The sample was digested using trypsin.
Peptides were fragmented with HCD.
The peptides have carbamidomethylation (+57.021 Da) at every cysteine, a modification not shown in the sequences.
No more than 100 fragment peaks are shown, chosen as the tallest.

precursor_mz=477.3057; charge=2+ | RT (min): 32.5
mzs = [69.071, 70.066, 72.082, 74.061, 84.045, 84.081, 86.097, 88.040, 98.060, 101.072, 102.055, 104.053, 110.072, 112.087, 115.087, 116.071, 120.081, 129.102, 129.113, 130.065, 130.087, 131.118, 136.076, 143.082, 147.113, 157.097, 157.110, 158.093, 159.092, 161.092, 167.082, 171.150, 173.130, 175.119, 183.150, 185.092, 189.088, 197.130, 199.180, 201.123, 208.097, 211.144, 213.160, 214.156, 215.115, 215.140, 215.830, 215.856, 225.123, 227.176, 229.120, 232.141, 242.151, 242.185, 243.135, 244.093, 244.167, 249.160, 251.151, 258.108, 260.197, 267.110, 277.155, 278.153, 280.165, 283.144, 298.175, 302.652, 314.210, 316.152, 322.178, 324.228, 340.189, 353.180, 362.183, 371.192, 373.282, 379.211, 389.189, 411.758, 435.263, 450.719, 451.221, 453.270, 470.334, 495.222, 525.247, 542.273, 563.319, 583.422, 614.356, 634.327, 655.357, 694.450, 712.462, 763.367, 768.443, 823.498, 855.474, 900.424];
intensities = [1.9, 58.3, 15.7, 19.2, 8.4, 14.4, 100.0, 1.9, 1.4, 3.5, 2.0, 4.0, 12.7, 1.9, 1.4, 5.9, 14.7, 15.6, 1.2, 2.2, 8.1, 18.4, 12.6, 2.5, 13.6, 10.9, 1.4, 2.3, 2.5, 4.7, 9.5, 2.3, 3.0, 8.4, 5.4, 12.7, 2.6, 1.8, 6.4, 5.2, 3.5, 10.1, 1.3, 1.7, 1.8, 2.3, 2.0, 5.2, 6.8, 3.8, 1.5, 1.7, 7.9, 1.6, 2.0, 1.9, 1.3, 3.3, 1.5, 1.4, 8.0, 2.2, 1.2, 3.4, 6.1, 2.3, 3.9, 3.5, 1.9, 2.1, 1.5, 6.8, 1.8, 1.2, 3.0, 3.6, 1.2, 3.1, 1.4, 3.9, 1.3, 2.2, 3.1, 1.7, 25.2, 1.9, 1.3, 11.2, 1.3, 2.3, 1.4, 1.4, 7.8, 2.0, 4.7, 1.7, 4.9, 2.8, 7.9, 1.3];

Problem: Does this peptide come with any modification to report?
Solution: No, there is none to report.

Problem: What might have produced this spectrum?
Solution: LQEIPLLK
Confidence in the match: very high

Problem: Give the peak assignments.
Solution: 70.066 is immonium P | 84.045 is immonium E-H2O | 84.081 is immonium K-NH3 | 86.097 is immonium L/I | 101.072 is immonium Q | 102.055 is immonium E | 129.102 is y1-H2O | 130.087 is y1-NH3 | 147.113 is y1 | 214.156 is a2 | 225.123 is b2-NH3 | 242.151 is b2 | 242.185 is y2-H2O | 260.197 is y2 | 322.178 is internal-EIP-H2O | 324.228 is internal-IPL | 340.189 is internal-EIP | 353.180 is b3-H2O | 371.192 is b3 | 373.282 is y3 | 411.758 is y7-H2O^2 | 453.270 is internal-EIPL | 470.334 is y4 | 563.319 is b5-H2O | 583.422 is y5 | 694.450 is y6-H2O | 712.462 is y6 | 823.498 is y7-NH3